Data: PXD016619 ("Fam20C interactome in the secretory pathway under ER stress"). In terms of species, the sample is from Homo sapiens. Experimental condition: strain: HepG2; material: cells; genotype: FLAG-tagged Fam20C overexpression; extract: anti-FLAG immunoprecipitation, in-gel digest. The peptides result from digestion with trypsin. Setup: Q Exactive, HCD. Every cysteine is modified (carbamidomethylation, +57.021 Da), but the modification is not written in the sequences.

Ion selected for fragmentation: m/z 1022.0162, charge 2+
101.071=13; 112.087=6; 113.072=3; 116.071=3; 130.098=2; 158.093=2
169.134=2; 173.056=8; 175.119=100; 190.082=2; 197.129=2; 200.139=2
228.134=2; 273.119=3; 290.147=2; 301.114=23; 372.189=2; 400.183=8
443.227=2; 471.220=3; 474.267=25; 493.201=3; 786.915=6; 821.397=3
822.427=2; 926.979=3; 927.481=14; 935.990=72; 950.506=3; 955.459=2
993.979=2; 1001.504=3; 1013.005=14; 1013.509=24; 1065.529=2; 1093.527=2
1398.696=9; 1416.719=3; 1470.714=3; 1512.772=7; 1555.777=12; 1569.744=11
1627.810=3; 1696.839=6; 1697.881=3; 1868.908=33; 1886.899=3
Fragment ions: nothing assigned
Best match: no confident match